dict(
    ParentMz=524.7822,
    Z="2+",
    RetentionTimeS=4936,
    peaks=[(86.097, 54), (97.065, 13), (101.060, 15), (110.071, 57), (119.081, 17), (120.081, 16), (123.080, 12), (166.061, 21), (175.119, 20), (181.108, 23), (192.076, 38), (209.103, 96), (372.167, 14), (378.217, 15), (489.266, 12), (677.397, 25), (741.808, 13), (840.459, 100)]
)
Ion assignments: 175.119 = y1; 677.397 = y5; 840.459 = y6; 489.266 = y7++; 209.103 = b2; 372.167 = b3; 181.108 = a2; 86.097 = L/I immonium; 110.071 = H immonium; 120.081 = F immonium
Match: AHYELFIR
Assignment confidence: firm
PTMs: none
Chemical formula: C50H73N13O12
Monoisotopic mass: 1047.5502 Da
Cleavages seen: 4 of 7
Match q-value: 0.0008
Precursor neutral mass: 1047.550 Da

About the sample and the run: This one is from Chlamydomonas reinhardtii. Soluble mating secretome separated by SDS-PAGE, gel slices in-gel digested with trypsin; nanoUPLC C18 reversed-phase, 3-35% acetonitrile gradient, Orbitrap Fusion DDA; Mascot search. The sample: material: soluble secretome of mating gametes; extract: SDS-PAGE gel slice, tryptic digest. Proteolysis was carried out with trypsin. The measurements were made on Orbitrap Fusion.